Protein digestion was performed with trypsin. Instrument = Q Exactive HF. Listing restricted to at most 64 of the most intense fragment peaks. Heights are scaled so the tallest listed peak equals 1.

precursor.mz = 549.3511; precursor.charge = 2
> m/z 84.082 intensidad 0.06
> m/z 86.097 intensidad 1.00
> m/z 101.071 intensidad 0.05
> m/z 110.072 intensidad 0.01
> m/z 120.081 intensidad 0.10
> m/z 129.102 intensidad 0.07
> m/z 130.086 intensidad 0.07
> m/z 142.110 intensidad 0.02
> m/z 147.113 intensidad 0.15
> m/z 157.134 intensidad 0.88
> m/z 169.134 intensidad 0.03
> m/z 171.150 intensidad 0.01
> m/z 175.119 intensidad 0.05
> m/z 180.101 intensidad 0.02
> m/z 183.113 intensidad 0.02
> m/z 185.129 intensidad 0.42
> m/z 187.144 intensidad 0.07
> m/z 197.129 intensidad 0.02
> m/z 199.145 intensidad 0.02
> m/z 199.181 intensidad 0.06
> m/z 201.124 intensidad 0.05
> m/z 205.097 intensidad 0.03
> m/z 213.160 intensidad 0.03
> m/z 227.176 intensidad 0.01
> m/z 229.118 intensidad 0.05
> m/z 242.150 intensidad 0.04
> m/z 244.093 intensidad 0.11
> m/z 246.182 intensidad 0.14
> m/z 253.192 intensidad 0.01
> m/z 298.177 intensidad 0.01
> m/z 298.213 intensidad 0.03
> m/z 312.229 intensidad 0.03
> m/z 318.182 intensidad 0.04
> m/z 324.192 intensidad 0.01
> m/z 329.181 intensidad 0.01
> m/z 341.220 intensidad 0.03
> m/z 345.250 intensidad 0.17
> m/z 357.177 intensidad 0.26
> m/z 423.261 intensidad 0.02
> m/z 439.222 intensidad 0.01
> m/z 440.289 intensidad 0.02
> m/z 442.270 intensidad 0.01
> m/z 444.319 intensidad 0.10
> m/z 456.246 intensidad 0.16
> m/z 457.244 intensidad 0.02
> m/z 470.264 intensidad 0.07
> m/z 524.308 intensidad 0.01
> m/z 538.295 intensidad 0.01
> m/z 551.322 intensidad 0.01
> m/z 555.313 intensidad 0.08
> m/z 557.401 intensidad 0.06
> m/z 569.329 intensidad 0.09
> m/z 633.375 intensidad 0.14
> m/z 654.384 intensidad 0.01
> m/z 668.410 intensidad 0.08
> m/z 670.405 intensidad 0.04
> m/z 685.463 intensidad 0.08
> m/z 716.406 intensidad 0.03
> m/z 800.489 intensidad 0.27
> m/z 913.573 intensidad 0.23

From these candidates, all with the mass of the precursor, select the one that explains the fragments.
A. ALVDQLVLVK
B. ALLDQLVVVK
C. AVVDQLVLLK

B. b and y ion matches: 4 for A, 11 for B and 1 for C.

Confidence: 99%
Assignments: 147.11: y1 | 246.18: y2 | 345.25: y3 | 444.32: y4 | 557.40: y5 | 685.46: y6 | 800.49: y7 | 913.57: y8 | 185.13: b2 | 298.21: b3 | 654.38: b6 | 129.10: y1-H2O | 130.09: y1-NH3 | 157.13: a2 | 171.15: int(VV-CO) | 199.15: int(VV) | 199.18: int(LL-CO) | 201.12: int(LD-CO) | 213.16: int(LV) | 227.18: int(LL) | 229.12: int(LD) | 242.15: int(QL) | 244.09: int(DQ) | 312.23: int(LVV) | 341.22: int(QLV) | 357.18: int(LDQ) | 440.29: int(QLVV) | 456.25: int(DQLV) | 470.26: int(LLDQ) | 84.08: imm. K-NH3 | 86.10: imm. L/I | 101.07: imm. Q